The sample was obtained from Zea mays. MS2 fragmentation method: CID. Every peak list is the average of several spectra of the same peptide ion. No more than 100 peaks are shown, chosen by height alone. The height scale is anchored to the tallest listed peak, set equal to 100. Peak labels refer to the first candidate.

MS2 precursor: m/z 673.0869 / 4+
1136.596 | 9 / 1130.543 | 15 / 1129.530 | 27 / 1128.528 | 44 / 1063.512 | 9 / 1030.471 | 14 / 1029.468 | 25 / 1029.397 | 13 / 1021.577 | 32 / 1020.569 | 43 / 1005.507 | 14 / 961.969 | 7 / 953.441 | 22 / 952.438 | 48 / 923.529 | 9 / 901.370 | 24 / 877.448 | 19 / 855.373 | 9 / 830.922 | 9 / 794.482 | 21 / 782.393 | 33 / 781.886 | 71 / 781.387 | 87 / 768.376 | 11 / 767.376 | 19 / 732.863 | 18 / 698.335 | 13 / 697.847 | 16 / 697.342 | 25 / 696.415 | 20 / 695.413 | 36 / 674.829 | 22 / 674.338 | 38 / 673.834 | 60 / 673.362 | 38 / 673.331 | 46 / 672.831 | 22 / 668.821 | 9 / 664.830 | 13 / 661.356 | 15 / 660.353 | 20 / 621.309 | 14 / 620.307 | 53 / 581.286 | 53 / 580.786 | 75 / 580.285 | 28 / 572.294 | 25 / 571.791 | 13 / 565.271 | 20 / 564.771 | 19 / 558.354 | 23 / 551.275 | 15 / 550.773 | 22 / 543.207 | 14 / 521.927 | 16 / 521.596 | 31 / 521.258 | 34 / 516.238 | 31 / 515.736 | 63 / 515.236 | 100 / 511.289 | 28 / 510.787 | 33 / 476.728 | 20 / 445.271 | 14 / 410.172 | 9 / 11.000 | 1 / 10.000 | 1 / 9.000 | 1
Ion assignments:
mz,ion
445.271,y4
558.354,y5 +L
695.413,y6 +H
794.482,y7 +V
923.529,y8 +E
1020.569,y9 +P
510.787,y9++
697.342,y12++ +EED
732.863,y13++ +A
781.387,y14++ +P
521.258,y14+++
830.922,y15++ +V
961.969,y17++ +FD
620.307,b5
767.376,b6 +F
1029.468,b8 +FD
515.236,b8++
1128.528,b9 +V
564.771,b9++
668.821,precursor-NH3++++
410.172,internal FFD
511.289,y9++ isotope
515.736,b8++ isotope
516.238,b8++ 2nd isotope
521.596,y14+++ isotope
521.927,y14+++ 2nd isotope
565.271,b9++ isotope
621.309,b5 isotope
696.415,y6 isotope
697.847,y12++ isotope
768.376,b6 isotope
781.886,y14++ isotope
782.393,y14++ 2nd isotope
1021.577,y9 isotope
1030.471,b8 isotope
1129.530,b9 isotope
1130.543,b9 2nd isotope
Likeliest peptide: KPQEHFFDVPAEEDPEVHLGQLK 0.99
Mods: none
Share of listed intensity explained: 60%